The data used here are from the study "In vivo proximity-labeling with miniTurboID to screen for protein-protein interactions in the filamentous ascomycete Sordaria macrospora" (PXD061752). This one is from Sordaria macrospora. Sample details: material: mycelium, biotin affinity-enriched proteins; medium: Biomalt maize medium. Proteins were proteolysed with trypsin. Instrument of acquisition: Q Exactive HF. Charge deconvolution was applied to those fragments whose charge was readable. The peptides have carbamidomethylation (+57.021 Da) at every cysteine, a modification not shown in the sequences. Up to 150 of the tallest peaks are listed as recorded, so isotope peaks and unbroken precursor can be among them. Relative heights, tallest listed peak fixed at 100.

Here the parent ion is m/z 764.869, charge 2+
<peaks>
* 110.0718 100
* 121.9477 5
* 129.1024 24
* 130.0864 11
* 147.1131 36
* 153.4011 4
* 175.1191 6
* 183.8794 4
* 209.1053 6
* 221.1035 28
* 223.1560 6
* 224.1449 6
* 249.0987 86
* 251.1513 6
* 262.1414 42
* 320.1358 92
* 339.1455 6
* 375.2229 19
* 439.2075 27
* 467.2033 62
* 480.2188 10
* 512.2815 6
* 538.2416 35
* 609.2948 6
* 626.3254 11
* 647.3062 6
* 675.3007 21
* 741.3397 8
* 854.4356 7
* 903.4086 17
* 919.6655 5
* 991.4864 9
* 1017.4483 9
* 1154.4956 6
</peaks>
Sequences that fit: {"[Gln->pyro-Glu]-QHAFAHIDNHLDK": "99%"}
Formula: C68H97N21O20
Calculated monoisotopic mass: 1527.7219 Da
Matched intensity: 95%
Bonds covered: 11 of 12
Protein: Elongation factor 3 (SMACR_03040, A0A8S8ZNZ7)
Protein positions: 750-762
Organism: Sordaria macrospora
Observed mass: 1527.723 Da
What each peak is: y1 +K = 147.11, y2 +D = 262.14, y3 +L = 375.22, y4 +H = 512.28, y5 +N = 626.33, y6 +D = 741.34, y7 +I = 854.44, y8 +H = 991.49, b2 +[Gln->pyro-Glu]-QH = 249.10, b3 +A = 320.14, b4 +F = 467.20, b5 +A = 538.24, b6 +H = 675.30, b8 +ID = 903.41, b9 +N = 1017.45, b10 +H = 1154.50, y1-H2O = 129.10, y1-NH3 = 130.09, y5-NH3 = 609.29, a2 = 221.10, a4 = 439.21, a6 = 647.31, internal-HA = 209.11, internal-HI-CO = 223.16, internal-HI = 251.15, internal-HIDN = 480.22, immonium H = 110.07